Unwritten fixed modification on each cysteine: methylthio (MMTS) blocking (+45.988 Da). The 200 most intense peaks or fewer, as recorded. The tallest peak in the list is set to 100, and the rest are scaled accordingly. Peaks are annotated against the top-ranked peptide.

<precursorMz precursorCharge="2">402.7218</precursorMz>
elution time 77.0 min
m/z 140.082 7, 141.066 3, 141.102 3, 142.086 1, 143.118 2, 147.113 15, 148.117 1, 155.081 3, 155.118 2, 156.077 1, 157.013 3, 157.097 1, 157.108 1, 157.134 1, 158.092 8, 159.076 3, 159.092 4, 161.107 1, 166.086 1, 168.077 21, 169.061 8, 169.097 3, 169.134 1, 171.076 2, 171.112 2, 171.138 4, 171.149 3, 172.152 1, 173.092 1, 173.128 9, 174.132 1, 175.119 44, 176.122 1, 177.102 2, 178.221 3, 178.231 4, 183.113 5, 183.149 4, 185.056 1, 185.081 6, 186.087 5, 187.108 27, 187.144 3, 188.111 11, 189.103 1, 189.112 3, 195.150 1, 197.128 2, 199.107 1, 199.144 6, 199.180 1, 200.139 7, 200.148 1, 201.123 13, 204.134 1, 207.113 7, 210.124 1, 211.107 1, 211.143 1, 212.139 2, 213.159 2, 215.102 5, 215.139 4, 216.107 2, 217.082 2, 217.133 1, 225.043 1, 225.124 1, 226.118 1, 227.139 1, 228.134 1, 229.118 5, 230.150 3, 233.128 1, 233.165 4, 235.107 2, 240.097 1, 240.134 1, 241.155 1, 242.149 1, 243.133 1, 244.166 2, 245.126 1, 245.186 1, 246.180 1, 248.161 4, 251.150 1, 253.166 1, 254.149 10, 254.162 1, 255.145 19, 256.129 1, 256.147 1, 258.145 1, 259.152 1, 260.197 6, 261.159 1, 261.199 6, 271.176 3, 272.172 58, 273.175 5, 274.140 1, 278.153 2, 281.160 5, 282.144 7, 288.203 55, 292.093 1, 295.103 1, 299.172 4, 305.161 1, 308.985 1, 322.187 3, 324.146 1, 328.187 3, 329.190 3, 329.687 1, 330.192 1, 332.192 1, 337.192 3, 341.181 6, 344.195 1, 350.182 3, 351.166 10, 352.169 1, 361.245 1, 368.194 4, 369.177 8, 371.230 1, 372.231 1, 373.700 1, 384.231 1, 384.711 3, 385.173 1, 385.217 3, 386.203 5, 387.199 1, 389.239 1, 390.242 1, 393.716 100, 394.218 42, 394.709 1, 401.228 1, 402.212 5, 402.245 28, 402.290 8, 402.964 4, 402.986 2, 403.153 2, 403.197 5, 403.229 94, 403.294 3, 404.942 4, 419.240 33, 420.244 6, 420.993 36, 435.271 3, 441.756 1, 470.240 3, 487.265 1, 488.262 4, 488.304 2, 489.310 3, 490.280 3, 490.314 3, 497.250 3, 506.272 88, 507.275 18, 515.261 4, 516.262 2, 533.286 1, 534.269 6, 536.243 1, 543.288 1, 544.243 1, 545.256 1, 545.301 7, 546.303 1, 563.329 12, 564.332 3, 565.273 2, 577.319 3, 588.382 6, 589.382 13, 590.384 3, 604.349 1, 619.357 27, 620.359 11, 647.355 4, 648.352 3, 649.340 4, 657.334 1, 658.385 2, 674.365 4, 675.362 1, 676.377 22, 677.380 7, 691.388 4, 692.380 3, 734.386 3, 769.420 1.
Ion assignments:
175.119 y1
272.172 y2
419.240 y3
506.272 y4
619.357 y5
676.377 y6
186.087 b2
299.172 b3
386.203 b4
157.108 y1-H2O
254.162 y2-H2O
255.145 y2-NH3
401.228 y3-H2O
488.262 y4-H2O
245.126 y4-NH3^2
329.687 y6-H2O^2
168.077 b2-H2O
169.061 b2-NH3
281.160 b3-H2O
282.144 b3-NH3
368.194 b4-H2O
369.177 b4-NH3
515.261 b5-H2O
158.092 a2
271.176 a3
393.716 precursor-H2O^2
143.118 internal GL-CO
171.112 internal GL
173.128 internal LS-CO
183.113 internal LS-H2O
201.123 internal LS
207.113 internal SF-CO
235.107 internal SF
240.134 internal GLS-H2O
258.145 internal GLS
174.132 internal LS-CO M+1
176.122 y1 M+1
256.147 y2-NH3 M+1
273.175 y2 M+1
394.218 precursor-H2O^2 M+1
420.244 y3 M+1
507.275 y4 M+1
516.262 b5-H2O M+1
620.359 y5 M+1
677.380 y6 M+1
Assignment: QGLSFPR (99%)
Formula: C36H57N11O10; Precursor error: +0.1 ppm; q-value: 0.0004; Residues whose order the peaks leave open: none

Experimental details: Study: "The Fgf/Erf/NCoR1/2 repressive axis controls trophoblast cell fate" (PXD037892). The sample was prepared from Mus musculus. Sample details: strain: TSGFP trophoblast stem cell line; material: trophoblast stem cells; genotype: Tbl1x-3xFlag overexpression; treatment: PD0325901; dose: 3 µM; extract: anti-FLAG co-immunoprecipitation of nuclear extract, on-bead digest; method: Orbitrap Fusion Lumos. Proteins were digested with trypsin. Fragmentation type: HCD.